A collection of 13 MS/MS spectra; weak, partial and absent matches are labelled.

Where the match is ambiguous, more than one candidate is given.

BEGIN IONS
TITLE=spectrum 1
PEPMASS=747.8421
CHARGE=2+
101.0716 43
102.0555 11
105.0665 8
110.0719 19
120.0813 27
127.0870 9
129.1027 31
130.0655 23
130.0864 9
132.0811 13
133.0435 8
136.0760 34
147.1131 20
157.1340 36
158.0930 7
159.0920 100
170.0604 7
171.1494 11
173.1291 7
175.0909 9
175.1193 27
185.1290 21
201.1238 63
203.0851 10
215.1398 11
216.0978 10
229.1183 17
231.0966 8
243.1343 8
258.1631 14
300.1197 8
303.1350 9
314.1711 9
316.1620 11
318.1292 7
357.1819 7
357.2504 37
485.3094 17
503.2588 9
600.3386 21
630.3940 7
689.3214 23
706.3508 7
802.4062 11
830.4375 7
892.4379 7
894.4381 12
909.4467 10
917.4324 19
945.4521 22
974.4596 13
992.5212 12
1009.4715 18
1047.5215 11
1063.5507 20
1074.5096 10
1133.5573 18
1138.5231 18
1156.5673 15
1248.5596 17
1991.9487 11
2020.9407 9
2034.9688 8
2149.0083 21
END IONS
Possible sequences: {"DLQEDFM(+15.99)N(+0.98)GAPLK": "99%"}
Formula: C64H99N15O24S | Intensity explained: 36% | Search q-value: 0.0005
Peak labels: 101.0716: Imm-Q, 102.0555: Imm-E, 120.0813: Imm-F, 129.1027: y(1)-H2O, 130.0864: y(1)-NH3, 147.1131: y(1), 201.1238: a(2), 229.1183: b(2), 357.1819: b(3), 357.2504: y(3), 485.3094: y(5), 600.3386: y(6), 830.4375: y(8)-CH4SO, 894.4381: y(8), 1009.4715: y(9), 1074.5096: y(10)-CH4SO, 1138.5231: y(10), 1248.5596: y(11)-H2O

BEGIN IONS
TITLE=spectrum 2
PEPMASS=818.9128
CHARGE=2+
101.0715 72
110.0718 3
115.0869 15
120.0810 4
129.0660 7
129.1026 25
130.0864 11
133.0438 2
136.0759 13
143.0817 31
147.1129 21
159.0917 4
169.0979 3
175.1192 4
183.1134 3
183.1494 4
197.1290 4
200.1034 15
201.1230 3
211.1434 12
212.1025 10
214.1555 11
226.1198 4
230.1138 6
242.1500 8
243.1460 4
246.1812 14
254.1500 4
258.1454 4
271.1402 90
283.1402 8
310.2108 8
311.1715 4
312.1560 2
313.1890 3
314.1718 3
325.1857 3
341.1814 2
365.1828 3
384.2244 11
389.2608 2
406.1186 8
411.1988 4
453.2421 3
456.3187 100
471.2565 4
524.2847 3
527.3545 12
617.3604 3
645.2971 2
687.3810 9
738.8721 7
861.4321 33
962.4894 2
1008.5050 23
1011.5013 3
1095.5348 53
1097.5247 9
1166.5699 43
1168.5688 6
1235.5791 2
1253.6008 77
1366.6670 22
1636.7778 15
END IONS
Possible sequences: {"AAQLSASFC(+71.04)C(+57.02)APLVK": "90%"}
Formula: C71H117N19O21S2 | Intensity explained: 82% | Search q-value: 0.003
Peak labels: 101.0715: Imm-Q, 115.0869: a(2), 120.0810: Imm-F, 129.1026: y(1)-H2O, 130.0864: y(1)-NH3, 133.0438: Imm-C(cam), 143.0817: b(2), 147.1129: y(1), 169.0979: internal-AP, 183.1134: internal-LS-H2O, 183.1494: internal-PL-CO, 200.1034: internal-AQ, 201.1230: internal-LS, 211.1434: internal-PL, 214.1555: internal-QL-CO, 242.1500: internal-QL, 243.1460: a(3), 246.1812: y(2), 271.1402: b(3), 310.2108: internal-PLV, 313.1890: internal-AQL, 384.2244: b(4), 406.1186: internal-C(+71.04)C(+57.02)A, 453.2421: b(5)-H2O, 456.3187: y(4), 471.2565: b(5), 524.2847: b(6)-H2O, 527.3545: y(5), 687.3810: y(6), 738.8721: y(13)-H2O++, 861.4321: y(7), 1008.5050: y(8), 1095.5348: y(9), 1166.5699: y(10), 1253.6008: y(11)

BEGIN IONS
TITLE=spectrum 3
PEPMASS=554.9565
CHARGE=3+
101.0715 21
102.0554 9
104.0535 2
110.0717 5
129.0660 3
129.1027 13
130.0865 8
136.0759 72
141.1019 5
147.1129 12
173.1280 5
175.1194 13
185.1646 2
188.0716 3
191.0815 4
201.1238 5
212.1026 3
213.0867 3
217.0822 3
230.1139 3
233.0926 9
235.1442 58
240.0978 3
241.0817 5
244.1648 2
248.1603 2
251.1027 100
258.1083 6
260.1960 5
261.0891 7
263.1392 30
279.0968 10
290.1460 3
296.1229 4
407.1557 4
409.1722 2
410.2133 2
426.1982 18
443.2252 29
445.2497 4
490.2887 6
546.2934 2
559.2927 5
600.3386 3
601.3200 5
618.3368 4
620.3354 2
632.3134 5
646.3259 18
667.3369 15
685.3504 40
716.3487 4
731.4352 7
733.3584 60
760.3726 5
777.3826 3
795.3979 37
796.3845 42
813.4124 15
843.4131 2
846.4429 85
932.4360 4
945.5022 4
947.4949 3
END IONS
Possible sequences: {"KK(+57.02)DSEASEIQTELK": "25%", "K(+57.02)KDSEASEIQTELK": "5%"}
The peaks do not settle the modification site.
Peak labels for the first candidate: 101.0715: Imm-Q, 102.0554: Imm-E, 129.1027: y(1)-H2O, 130.0865: y(1)-NH3, 147.1129: y(1), 260.1960: y(2), 490.2887: y(4), 600.3386: y(5)-H2O, 601.3200: y(5)-NH3, 618.3368: y(5), 716.3487: b(6), 731.4352: y(6), 932.4360: b(8), 947.4949: y(8)

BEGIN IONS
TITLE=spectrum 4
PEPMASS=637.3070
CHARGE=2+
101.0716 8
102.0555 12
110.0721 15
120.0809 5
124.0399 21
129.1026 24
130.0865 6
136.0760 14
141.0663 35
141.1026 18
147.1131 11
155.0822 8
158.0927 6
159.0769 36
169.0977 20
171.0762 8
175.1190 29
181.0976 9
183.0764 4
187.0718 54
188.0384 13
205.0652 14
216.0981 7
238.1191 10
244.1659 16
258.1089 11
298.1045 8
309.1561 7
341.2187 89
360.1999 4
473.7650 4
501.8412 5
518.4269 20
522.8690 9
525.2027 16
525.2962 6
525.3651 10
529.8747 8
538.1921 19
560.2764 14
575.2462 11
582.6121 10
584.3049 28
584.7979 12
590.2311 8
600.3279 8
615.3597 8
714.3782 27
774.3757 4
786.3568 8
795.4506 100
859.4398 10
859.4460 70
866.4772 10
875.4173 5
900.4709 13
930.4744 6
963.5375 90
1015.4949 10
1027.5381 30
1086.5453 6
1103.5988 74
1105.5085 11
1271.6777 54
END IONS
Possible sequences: {"GEADSVNTSAPPK as its M+1 isotope": "99%"}
Formula: C52H85N15O22 | Intensity explained: 23% | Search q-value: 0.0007
Peak labels: 102.0555: Imm-E, 129.1026: y(1)-H2O, 130.0865: y(1)-NH3, 147.1131: y(1), 159.0769: a(2), 187.0718: b(2), 244.1659: y(2), 258.1089: b(3), 341.2187: y(3), 714.3782: y(7), 1086.5453: y(11)

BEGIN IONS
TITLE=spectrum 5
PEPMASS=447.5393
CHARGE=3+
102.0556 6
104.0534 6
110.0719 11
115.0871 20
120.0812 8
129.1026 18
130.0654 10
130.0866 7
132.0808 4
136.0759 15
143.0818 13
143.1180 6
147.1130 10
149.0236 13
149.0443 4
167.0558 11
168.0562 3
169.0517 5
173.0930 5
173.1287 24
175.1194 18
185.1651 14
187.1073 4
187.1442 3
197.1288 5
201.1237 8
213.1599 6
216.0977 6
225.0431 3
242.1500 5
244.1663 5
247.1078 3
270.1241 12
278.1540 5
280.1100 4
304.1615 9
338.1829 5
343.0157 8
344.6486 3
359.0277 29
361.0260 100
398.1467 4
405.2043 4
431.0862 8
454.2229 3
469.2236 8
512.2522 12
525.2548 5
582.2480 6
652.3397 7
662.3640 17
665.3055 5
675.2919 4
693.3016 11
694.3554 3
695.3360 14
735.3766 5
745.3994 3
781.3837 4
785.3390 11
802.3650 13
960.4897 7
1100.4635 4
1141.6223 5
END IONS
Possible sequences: {"EWSQM(+15.99)PFKDR as its M+1 isotope": "35%"}
Peak labels: 102.0556: a(1), 104.0534: Imm-M, 120.0812: Imm-F, 175.1194: y(1), 405.2043: y(6)++, 469.2236: y(7)++, 662.3640: y(5), 745.3994: y(6)-CH4SO, 960.4897: y(8)-CH4SO

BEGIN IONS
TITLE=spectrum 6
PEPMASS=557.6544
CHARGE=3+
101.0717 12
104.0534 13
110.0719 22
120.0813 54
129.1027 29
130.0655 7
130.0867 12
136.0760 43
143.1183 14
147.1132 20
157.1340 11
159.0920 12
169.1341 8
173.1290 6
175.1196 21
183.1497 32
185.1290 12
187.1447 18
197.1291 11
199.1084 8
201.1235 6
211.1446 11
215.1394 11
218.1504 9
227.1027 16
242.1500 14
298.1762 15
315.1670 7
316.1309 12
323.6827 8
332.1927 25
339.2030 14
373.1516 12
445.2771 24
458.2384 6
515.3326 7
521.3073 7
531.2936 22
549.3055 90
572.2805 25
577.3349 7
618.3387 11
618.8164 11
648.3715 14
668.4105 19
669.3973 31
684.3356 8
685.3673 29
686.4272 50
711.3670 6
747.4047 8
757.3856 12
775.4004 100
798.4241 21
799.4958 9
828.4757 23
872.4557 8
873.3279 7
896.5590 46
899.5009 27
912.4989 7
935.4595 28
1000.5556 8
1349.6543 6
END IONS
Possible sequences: {"KGYSLPEPIQLLNAK": "99%"}
Formula: C77H127N19O22 | Intensity explained: 57% | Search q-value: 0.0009 | Peptide ends: one end was not made by the enzyme
Peak labels: 101.0717: Imm-Q, 129.1027: y(1)-H2O, 130.0867: y(1)-NH3, 136.0760: Imm-Y, 147.1132: y(1), 183.1497: internal-LP-CO, 199.1084: internal-PE-CO, 201.1235: y(2)-NH3, 211.1446: internal-LP, 218.1504: y(2), 227.1027: internal-PE, 242.1500: internal-IQ, 298.1762: internal-SLP, 315.1670: y(3)-NH3, 323.6827: b(6)++, 332.1927: y(3), 339.2030: internal-PIQ, 445.2771: y(4), 521.3073: a(5), 531.2936: b(5)-H2O, 549.3055: b(5), 669.3973: y(6)-NH3, 686.4272: y(6), 747.4047: a(7), 757.3856: b(7)-H2O, 775.4004: b(7), 799.4958: y(7), 872.4557: b(8), 896.5590: y(8)

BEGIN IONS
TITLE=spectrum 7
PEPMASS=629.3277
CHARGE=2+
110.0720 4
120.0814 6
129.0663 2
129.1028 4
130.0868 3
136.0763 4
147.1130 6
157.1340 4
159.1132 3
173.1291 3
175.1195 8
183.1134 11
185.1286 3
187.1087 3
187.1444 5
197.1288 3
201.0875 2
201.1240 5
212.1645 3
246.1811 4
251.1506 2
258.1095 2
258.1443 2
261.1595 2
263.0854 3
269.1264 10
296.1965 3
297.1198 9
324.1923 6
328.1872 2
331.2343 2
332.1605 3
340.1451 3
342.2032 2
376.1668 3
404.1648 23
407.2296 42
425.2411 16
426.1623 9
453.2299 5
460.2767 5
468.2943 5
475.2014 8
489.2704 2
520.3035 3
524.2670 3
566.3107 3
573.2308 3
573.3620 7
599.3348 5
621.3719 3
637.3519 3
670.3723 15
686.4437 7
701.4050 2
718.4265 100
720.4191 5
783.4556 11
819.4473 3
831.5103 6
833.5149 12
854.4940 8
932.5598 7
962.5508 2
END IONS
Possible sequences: {"C(+39.99)FLALAMHLAK": "70%"}
Peak labels: 110.0720: Imm-H, 120.0814: Imm-F, 129.1028: y(1)-H2O, 130.0868: y(1)-NH3, 147.1130: y(1), 201.1240: y(2)-NH3, 263.0854: a(2), 331.2343: y(3), 340.1451: internal-AMH, 376.1668: a(3), 404.1648: b(3), 453.2299: internal-LAMH, 468.2943: y(4), 475.2014: b(4), 599.3348: y(5), 670.3723: y(6), 783.4556: y(7), 854.4940: y(8)

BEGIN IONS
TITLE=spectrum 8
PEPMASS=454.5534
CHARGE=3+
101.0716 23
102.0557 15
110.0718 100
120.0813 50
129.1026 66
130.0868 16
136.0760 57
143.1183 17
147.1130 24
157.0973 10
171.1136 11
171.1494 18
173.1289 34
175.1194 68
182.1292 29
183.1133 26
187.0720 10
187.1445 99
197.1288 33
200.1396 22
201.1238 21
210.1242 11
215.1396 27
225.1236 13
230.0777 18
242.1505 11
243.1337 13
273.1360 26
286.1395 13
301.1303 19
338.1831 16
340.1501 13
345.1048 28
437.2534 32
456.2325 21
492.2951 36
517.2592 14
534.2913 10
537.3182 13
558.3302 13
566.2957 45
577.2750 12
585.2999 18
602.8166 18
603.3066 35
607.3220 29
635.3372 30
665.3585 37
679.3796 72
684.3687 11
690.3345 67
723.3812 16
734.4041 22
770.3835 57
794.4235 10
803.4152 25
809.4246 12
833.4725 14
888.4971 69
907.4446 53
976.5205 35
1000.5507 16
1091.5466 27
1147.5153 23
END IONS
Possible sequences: {"TIDNDLSFSH(+57.02)R": "75%"}
Peak labels: 110.0718: Imm-H, 120.0813: Imm-F, 175.1194: y(1), 187.1445: a(2), 197.1288: b(2)-H2O, 215.1396: b(2), 345.1048: internal-DND, 456.2325: y(3), 603.3066: y(4), 690.3345: y(5), 803.4152: y(6), 1147.5153: y(9)

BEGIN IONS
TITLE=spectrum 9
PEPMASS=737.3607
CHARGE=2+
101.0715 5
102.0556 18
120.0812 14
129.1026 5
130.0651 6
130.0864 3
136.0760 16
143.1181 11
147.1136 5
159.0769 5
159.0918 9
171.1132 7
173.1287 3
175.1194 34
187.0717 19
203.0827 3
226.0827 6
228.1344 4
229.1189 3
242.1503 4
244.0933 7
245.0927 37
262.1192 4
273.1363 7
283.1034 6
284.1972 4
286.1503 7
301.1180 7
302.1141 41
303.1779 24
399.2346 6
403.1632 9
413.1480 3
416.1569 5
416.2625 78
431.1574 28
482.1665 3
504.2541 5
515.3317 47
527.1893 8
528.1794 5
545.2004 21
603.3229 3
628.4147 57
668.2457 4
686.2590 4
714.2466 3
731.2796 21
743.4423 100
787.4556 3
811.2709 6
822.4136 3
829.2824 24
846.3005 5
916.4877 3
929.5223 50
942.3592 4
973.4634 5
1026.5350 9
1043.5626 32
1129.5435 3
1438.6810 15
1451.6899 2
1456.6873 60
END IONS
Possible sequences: {"FN(-17.03)GENWDLVLQR": "70%"}
Peak labels: 101.0715: Imm-Q, 102.0556: Imm-E, 120.0812: Imm-F, 159.0769: internal-GE-CO, 159.0918: Imm-W, 175.1194: y(1), 187.0717: internal-GE, 226.0827: internal-EN-H2O, 229.1189: internal-DL, 242.1503: internal-LQ, 244.0933: internal-EN, 245.0927: b(2), 286.1503: y(2)-NH3, 302.1141: b(3), 303.1779: y(2), 399.2346: y(3)-NH3, 403.1632: a(4), 413.1480: b(4)-H2O, 416.1569: internal-NWD, 416.2625: y(3), 431.1574: b(4), 515.3317: y(4), 527.1893: b(5)-H2O, 545.2004: b(5), 628.4147: y(5), 714.2466: b(6)-NH3, 731.2796: b(6), 743.4423: y(6), 829.2824: b(7)-NH3, 846.3005: b(7), 929.5223: y(7), 942.3592: b(8)-NH3, 1026.5350: y(8)-NH3, 1043.5626: y(8)

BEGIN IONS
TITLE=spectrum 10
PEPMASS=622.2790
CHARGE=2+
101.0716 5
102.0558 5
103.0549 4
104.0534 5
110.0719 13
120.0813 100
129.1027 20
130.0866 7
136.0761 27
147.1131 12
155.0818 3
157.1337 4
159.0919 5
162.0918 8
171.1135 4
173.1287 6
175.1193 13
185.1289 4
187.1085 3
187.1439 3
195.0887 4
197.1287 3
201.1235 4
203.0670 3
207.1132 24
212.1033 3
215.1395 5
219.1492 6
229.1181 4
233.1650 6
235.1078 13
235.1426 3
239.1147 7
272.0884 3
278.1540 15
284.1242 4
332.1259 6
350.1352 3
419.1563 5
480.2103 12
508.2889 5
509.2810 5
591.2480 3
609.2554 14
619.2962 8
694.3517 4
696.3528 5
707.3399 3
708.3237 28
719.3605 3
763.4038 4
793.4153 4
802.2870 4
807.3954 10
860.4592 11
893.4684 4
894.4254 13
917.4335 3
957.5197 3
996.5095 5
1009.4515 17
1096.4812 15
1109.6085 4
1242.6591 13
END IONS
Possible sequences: {"FSDSVVQ(+0.98)SDMK": "99%"}
Formula: C52H82N12O21S | Intensity explained: 59% | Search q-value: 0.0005
Peak labels: 104.0534: Imm-M, 120.0813: Imm-F, 129.1027: y(1)-H2O, 130.0866: y(1)-NH3, 147.1131: y(1), 187.1085: internal-SV, 201.1235: internal-VQ(+0.98)-CO, 203.0670: internal-SD, 207.1132: a(2), 229.1181: internal-VQ(+0.98), 235.1078: b(2), 278.1540: y(2), 332.1259: b(3)-H2O, 350.1352: b(3), 419.1563: b(4)-H2O, 480.2103: y(4), 591.2480: y(5)-H2O, 609.2554: y(5), 708.3237: y(6), 807.3954: y(7), 894.4254: y(8), 1009.4515: y(9), 1096.4812: y(10)

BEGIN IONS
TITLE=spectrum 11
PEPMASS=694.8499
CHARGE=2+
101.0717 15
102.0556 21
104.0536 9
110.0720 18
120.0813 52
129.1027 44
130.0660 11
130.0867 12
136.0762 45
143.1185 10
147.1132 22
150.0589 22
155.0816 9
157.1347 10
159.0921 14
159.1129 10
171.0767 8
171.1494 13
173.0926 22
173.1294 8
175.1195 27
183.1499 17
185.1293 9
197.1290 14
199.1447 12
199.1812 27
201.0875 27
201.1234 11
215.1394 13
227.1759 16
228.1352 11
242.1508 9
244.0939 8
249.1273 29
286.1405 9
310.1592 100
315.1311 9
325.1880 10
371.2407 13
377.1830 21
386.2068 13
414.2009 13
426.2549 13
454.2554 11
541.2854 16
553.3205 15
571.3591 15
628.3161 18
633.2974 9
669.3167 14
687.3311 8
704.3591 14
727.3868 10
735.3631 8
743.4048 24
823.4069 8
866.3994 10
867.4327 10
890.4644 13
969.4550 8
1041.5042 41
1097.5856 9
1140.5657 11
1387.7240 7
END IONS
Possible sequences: {"AEGGVSSVK(+226.08)VVM": "90%"}
Formula: C59H101N15O19S2 | Intensity explained: 22% | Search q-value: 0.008
Peak labels: 102.0556: Imm-E, 104.0536: Imm-M, 150.0589: y(1), 173.0926: a(2), 201.0875: b(2), 249.1273: y(2), 315.1311: b(4), 386.2068: a(5), 414.2009: b(5), 669.3167: b(8)-H2O, 687.3311: b(8), 1041.5042: b(9), 1140.5657: b(10)

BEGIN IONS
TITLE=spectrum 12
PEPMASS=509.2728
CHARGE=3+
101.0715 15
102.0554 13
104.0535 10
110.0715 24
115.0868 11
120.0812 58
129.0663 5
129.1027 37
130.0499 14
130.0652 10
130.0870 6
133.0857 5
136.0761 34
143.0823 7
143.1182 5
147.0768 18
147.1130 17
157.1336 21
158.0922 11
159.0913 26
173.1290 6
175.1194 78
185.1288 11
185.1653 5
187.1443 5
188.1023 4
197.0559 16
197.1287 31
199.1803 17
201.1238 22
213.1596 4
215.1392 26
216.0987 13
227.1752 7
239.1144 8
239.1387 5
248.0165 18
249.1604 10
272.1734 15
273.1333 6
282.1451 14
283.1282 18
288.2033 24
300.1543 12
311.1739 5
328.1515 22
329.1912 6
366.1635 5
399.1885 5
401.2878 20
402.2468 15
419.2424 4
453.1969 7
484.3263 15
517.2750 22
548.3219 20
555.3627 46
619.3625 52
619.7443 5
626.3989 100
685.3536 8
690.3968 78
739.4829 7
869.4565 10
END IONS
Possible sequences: {"LDAAQHAQASMLIR as its M+1 isotope": "40%", "EINWLAIEHFPR as its M+1 isotope": "30%"}
Different peptides fit this precursor.
Peak labels for the first candidate: 101.0715: Imm-Q, 104.0535: Imm-M, 110.0715: Imm-H, 158.0922: y(1)-NH3, 175.1194: y(1), 201.1238: a(2), 282.1451: b(3)-H2O, 288.2033: y(2), 300.1543: b(3), 401.2878: y(3), 619.3625: y(5), 690.3968: y(6)

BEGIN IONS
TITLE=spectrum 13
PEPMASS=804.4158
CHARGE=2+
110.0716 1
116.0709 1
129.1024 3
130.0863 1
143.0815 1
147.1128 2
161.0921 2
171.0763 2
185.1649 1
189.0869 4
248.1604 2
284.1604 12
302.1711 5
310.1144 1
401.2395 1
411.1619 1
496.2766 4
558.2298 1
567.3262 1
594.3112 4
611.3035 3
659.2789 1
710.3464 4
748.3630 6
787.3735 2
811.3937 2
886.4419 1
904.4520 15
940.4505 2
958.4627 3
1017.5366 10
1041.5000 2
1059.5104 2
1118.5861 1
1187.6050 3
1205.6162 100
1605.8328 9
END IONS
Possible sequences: {"KDSEASEIQ(+0.98)TELKK as its M+1 isotope": "55%"}
Peak labels: 129.1024: y(1)-H2O, 130.0863: y(1)-NH3, 147.1128: y(1)

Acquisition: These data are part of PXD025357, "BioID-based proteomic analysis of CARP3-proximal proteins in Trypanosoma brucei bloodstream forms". In terms of species, the sample is from Trypanosoma brucei. Enzyme: trypsin. Instrument | Q Exactive. Charge deconvolution was applied to those fragments whose charge was readable.